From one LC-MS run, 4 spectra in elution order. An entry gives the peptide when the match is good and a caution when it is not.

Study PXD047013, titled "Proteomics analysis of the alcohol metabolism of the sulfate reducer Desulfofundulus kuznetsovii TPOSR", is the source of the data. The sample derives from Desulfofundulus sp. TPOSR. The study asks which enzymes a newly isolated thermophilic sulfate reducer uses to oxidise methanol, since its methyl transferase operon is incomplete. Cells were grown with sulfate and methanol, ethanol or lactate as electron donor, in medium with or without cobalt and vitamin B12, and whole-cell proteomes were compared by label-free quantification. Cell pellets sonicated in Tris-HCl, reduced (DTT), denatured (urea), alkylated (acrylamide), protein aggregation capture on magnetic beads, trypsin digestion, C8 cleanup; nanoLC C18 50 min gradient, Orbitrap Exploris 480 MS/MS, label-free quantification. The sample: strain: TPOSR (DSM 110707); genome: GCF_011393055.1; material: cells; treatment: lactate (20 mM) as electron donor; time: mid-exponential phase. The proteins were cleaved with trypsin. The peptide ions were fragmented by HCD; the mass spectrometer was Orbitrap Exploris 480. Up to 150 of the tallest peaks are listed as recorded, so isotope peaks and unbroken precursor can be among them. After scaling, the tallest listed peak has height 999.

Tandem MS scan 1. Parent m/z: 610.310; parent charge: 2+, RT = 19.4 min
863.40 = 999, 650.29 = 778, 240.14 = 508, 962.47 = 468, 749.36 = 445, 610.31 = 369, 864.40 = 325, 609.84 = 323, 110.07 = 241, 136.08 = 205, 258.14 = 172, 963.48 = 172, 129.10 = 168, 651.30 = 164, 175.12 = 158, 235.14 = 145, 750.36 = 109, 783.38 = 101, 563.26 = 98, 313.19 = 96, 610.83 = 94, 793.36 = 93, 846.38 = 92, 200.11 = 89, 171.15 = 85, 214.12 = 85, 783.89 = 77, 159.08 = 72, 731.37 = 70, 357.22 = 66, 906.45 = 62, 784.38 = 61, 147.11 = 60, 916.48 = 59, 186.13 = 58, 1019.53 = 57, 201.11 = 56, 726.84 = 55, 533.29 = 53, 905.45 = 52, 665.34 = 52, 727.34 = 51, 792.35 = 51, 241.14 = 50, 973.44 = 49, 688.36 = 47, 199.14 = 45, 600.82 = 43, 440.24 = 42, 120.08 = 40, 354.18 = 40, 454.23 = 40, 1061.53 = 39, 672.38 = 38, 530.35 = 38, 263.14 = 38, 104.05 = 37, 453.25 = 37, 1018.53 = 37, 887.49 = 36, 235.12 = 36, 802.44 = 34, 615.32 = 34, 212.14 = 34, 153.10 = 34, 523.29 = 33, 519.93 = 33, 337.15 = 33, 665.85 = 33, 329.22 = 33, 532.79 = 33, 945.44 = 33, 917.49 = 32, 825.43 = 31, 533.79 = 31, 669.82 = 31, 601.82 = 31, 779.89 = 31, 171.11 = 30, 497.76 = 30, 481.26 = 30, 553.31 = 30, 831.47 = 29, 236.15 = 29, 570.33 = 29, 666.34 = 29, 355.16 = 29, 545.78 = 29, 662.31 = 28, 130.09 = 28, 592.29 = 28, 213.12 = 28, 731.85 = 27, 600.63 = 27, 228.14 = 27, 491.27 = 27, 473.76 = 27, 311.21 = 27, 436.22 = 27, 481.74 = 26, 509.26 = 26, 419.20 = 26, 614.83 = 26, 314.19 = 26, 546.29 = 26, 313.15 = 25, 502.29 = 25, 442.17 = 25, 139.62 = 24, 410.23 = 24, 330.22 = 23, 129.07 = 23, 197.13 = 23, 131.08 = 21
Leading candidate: GTVVNVSD[Dehydrated]GYAR
Estimated confidence: likely
Labelled peaks: 175.12 is y1; 563.26 is y5; 650.29 is y6; 749.36 is y7; 863.40 is y8; 962.47 is y9; 481.74 is y9++; 1061.53 is y10; 159.08 is b2; 258.14 is b3; 357.22 is b4; 570.33 is b6; 846.38 is y8-NH3; 945.44 is y9-NH3; 240.14 is b3-H2O; 453.25 is b5-H2O; 454.23 is b5-NH3; 553.31 is b6-NH3; 131.08 is a2; 329.22 is a4; 610.31 is p++; 171.15 is int. VV-CO; 186.13 is int. VN-CO; 199.14 is int. VV; 214.12 is int. VN; 313.19 is int. VVN; 136.08 is immonium Y; 241.14 is b3-H2O 13C; 314.19 is int. VVN 13C; 651.30 is y6 13C; 750.36 is y7 13C; 864.40 is y8 13C; 963.48 is y9 13C

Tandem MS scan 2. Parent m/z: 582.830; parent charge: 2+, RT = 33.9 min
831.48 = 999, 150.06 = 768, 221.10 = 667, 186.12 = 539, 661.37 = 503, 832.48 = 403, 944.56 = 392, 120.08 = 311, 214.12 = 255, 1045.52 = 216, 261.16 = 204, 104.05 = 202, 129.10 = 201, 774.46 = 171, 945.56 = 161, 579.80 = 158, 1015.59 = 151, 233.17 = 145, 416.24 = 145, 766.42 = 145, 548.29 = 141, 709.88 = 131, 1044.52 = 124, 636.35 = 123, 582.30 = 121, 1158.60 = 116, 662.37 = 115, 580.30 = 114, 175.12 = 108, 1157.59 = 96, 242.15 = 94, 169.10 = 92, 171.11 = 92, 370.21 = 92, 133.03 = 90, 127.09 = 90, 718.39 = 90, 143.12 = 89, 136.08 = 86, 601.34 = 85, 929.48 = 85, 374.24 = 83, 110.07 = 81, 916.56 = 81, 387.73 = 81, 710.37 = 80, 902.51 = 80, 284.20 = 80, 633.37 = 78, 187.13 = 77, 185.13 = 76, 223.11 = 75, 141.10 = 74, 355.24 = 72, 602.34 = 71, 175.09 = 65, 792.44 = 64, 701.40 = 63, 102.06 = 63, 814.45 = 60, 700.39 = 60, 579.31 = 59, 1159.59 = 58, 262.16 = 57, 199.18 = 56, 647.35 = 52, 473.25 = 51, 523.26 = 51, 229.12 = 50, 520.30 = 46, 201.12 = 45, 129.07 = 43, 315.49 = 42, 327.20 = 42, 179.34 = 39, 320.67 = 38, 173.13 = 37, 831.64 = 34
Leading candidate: KYNAAIIGLAM
Estimated confidence: confident
Labelled peaks: 150.06 is y1; 221.10 is y2; 548.29 is b5; 661.37 is b6; 774.46 is b7; 387.73 is b7++; 831.48 is b8; 416.24 is b8++; 944.56 is b9; 1015.59 is b10; 814.45 is b8-NH3; 633.37 is a6; 916.56 is a9; 143.12 is int. IG-CO; 171.11 is int. IG; 185.13 is int. AI; 242.15 is int. GLA; 284.20 is int. IIG; 355.24 is int. AIIG; 370.21 is int. NAAI; 104.05 is immonium M; 136.08 is immonium Y; 662.37 is b6 13C; 832.48 is b8 13C; 945.56 is b9 13C

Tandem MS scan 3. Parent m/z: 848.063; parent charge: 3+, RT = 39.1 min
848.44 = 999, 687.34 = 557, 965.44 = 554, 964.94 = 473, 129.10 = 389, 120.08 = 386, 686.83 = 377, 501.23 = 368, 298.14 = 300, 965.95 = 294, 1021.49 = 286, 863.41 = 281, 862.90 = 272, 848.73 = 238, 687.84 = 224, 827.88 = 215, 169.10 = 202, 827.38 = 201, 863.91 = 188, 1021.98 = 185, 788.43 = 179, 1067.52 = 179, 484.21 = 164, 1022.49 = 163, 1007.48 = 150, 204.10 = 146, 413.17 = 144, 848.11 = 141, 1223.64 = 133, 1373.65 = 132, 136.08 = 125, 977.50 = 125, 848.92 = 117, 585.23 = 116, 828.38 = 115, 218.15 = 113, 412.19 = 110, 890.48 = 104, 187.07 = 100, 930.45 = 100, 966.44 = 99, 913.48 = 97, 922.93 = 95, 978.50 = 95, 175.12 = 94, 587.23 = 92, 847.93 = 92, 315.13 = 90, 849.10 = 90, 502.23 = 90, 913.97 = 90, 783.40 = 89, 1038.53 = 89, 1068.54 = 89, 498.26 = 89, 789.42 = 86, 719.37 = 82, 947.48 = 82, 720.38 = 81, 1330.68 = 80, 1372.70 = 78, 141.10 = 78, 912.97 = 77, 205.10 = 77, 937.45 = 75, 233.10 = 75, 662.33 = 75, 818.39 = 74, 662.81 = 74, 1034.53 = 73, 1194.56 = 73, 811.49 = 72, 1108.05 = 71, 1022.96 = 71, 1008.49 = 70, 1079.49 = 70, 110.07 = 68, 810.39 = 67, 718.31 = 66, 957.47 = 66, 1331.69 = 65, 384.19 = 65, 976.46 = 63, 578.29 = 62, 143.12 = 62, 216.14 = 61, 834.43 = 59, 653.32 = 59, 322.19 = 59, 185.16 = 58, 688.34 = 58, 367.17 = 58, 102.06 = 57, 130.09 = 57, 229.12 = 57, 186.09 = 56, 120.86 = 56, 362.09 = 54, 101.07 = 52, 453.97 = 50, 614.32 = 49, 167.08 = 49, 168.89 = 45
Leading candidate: TMQGYHVLHPMGWDAFGLPAENA
Estimated confidence: probable
Labelled peaks: 204.10 is y2; 501.23 is y5; 614.32 is y6; 818.39 is y8; 233.10 is b2; 718.31 is b6; 930.45 is b8; 1067.52 is b9; 827.38 is b14++; 862.90 is b15++; 964.94 is b17++; 1021.49 is b18++; 186.09 is y2-H2O; 187.07 is y2-NH3; 315.13 is y3-H2O; 484.21 is y5-NH3; 653.32 is y7-H2O; 205.10 is a2; 298.14 is int. PAE; 412.19 is int. PAEN; 587.23 is int. PMGWD; 101.07 is immonium Q; 102.06 is immonium E; 110.07 is immonium H; 120.08 is immonium F; 136.08 is immonium Y; 502.23 is y5 13C; 827.88 is b14++ 13C; 828.38 is b14++ 13C2; 965.44 is b17++ 13C; 965.95 is b17++ 13C2

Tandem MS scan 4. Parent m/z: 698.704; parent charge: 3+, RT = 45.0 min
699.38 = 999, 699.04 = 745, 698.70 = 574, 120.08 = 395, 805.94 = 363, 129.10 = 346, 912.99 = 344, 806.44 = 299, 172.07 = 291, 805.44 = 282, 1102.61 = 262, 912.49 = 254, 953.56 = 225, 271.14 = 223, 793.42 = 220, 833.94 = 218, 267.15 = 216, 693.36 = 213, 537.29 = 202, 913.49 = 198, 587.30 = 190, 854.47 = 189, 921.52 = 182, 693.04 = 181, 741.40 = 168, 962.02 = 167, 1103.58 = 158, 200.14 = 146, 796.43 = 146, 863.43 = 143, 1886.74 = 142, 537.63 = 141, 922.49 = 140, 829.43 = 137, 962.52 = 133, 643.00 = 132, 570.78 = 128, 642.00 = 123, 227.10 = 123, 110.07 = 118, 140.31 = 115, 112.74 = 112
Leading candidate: GNVVDPLVLIDKYGVDAIR, carrying a calcium ion in place of two protons (+37.947 Da) at an undetermined site
Estimated confidence: possible
Labelled peaks: 793.42 is y7; 921.52 is y8; 805.44 is y14++; 912.49 is y16++; 962.02 is y17++; 172.07 is b2; 271.14 is b3; 796.43 is y14-H2O++; 693.04 is p-NH3+++; 698.70 is p+++; 699.04 is p+++ 13C; 699.38 is p+++ 13C2; 805.94 is y14++ 13C; 806.44 is y14++ 13C2; 912.99 is y16++ 13C; 913.49 is y16++ 13C2; 962.52 is y17++ 13C